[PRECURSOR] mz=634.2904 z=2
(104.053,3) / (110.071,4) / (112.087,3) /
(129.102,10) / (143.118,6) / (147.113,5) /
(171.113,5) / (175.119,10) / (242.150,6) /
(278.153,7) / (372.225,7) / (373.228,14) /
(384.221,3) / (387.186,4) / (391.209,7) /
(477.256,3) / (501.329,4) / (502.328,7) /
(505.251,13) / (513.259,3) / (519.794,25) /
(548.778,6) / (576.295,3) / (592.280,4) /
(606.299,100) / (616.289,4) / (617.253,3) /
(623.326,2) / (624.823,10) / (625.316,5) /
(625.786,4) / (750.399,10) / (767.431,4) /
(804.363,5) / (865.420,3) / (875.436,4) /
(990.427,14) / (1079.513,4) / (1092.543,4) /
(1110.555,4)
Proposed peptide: NRFSSPDADMK - 99%
Modifications: none | Formula: C52H82N16O19S | Monoisotopic mass: 1266.5663 Da | Mass error: -0.0 ppm | Intensity explained: 19% | Bonds covered: 5 of 10 | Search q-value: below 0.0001 | Precursor neutral mass: 1266.566 Da
Fragment ions:
104.053: immonium M
112.087: immonium R-NH3
129.102: y1-H2O
147.113: y1
278.153: y2
477.256: a4
505.251: b4
592.280: b5
804.363: b7
990.427: b9

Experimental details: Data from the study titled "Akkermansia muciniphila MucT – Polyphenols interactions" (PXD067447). Origin (species): Akkermansia muciniphila ATCC BAA-835. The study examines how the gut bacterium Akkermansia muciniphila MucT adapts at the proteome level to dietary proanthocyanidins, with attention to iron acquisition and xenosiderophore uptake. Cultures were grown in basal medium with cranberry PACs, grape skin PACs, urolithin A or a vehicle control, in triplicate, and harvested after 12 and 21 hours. Experimental condition: strain: MucT (ATCC BAA-835); material: cells; medium: basal medium; treatment: vehicle control; time: 12 h. Proteolysis was carried out with trypsin. Run on Orbitrap Exploris 480, fragmented with HCD.